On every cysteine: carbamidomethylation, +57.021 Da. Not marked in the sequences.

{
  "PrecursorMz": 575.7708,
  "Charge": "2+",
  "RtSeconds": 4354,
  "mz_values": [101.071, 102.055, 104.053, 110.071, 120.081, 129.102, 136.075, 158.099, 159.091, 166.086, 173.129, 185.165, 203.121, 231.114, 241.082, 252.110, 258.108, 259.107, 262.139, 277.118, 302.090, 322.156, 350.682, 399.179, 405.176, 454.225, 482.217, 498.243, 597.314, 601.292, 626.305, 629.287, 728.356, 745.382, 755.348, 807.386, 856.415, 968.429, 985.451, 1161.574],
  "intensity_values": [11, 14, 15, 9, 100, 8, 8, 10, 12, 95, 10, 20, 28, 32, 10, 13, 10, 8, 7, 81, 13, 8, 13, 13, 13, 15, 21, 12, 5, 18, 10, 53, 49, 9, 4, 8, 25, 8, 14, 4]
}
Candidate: MVNHFVQEF, probability 0.99
Elemental formula: C53H75N13O14S; Calculated monoisotopic mass: 1149.5277 Da; Mass error: -0.6 ppm; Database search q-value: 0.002; Neutral mass: 1149.527 Da; Termini: one end was not made by the enzyme; Stretches of unproven order: M1-V2, N3-H4
Peak annotations: 101.071: immonium Q, 102.055: immonium E, 104.053: immonium M, 110.071: immonium H, 120.081: immonium F, 166.086: y1, 203.121: a2, 231.114: b2, 252.110: NH internal, 258.108: QE internal, 277.118: y2-18, 399.179: NHF internal, 405.176: y3-18, 454.225: a4, 482.217: b4, 498.243: VNHF internal, 601.292: a5, 629.287: b5, 728.356: b6, 856.415: b7, 968.429: b8-17, 985.451: b8

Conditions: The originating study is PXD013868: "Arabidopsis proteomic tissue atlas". The sample was taken from Arabidopsis thaliana. The sample: strain: Columbia-0; genotype: wild type. The proteins underwent trypsin digestion. Instrument = Q Exactive HF; fragmentation = HCD.